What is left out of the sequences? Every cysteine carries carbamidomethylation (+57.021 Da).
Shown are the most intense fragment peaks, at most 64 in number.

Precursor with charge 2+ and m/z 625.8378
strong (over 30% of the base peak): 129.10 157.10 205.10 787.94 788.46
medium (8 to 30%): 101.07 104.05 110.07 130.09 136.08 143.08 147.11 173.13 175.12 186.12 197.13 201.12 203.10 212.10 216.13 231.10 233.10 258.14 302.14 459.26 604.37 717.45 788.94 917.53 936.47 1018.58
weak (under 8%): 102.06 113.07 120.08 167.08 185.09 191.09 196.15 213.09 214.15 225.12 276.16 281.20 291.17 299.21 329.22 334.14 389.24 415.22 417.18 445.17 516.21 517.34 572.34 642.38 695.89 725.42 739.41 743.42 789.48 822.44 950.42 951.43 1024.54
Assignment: TMTEAISKIEK, 0.99
Molecular formula: C53H95N13O19S
Error: +1.8 ppm
Bonds covered: 8 of 10
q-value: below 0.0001
From protein: Fatty acid synthase subunit beta (cel-2, V5IMJ4)
Protein positions: 641-651
Protein's organism: Neurospora crassa
Marked peaks: 102.06 -> imm E, 104.05 -> imm M, 129.10 -> y1-H2O, 130.09 -> y1-NH3, 147.11 -> y1, 205.10 -> a2, 233.10 -> b2, 258.14 -> y2-H2O, 276.16 -> y2, 302.14 -> internal-TEA, 329.22 -> internal-ISK, 334.14 -> b3, 389.24 -> y3, 415.22 -> internal-TEAI, 445.17 -> b4-H2O, 516.21 -> b5-H2O, 517.34 -> y4, 604.37 -> y5, 717.45 -> y6, 917.53 -> y8, 1018.58 -> y9

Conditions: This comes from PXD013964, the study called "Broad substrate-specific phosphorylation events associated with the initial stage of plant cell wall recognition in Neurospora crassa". Sample source (organism): Neurospora crassa. The sample: strain: FGSC 2489; genotype: wild type; medium: Vogel's salts, pre-grown on 2% sucrose; treatment: D-galacturonic acid + L-rhamnose; dose: 1 mM each; time: 2 minute. The digestion used trypsin. Data were collected on Q Exactive.